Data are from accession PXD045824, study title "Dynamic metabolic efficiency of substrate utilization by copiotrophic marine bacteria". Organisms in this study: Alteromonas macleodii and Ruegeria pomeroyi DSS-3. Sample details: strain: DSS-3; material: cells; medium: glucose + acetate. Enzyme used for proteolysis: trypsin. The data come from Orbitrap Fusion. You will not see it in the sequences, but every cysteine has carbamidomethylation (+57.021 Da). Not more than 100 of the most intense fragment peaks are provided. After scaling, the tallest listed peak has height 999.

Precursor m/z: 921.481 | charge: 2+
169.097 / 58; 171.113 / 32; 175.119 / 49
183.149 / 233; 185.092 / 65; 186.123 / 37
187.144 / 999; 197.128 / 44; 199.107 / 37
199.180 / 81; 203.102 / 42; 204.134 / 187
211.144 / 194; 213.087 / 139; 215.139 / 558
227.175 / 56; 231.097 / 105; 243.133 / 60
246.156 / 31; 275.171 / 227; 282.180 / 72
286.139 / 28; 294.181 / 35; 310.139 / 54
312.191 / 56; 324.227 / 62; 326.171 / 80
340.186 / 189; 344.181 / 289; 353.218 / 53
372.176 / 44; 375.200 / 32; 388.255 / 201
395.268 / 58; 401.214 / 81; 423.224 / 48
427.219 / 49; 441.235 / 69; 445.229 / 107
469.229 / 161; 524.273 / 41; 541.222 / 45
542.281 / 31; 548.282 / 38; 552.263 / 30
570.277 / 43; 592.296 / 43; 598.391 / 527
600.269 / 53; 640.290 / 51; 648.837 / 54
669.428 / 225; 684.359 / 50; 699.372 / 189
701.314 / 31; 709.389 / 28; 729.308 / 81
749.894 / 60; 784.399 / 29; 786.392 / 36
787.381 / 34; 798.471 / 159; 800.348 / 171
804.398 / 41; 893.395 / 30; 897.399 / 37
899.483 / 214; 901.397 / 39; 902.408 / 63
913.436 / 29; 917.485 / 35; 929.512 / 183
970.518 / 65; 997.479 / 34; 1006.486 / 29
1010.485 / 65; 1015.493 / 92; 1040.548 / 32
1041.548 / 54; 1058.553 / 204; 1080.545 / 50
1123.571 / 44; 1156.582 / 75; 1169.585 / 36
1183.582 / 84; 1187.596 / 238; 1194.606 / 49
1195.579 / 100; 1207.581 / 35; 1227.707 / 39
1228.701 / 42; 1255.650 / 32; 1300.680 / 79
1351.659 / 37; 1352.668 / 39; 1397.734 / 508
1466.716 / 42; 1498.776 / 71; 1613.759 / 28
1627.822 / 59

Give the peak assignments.
187.144: a2, 215.139: b2, 598.391: y6, 1397.734: y13, 344.181: b3, 1187.596: y11, 183.149: int. PL-28, 275.171: y3, 669.428: y7, 1058.553: y10, 388.255: y4, 211.144: int. PL, 699.372: y13^2, 340.186: int. PLE, 204.134: y2, 929.512: y9, 469.229: int. PLEE, 798.471: y8, 213.087: int. ET-18, 445.229: b4, 231.097: int. ET, 729.308: int. PLEEME, 326.171: b3-18, 1300.680: y12, 282.180: int. API, 1498.776: y14, 441.235: int. IETP, 324.227: int. PIL, 749.894: y14^2, 243.133: int. IE, 1627.822: y15, 395.268: int. APIL, 169.097: int. AP, 312.191: int. TPL, 600.269: int. PLEEM, 427.219: b4-18, 197.128: b2-18, 372.176: int. LEE, 203.102: int. ET-28, 524.273: b5-18, 199.107: int. TP, 186.123: y2-18, 1169.585: y11-18, 294.181: int. TPL-18, 1040.548: y10-18, 171.113: int. TP-28, 542.281: b5

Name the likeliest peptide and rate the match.
TIETPLEEMEAPILAGK 99%
Probable co-eluting peptide: LLFDGVDYLQQFPER [z=2] - 175.119: y1, 227.175: b2, 401.214: y3, 548.282: y4, 804.398: y6, 917.485: y7, 1080.545: y8, 1195.579: y9, 1351.659: y11, 1613.759: y13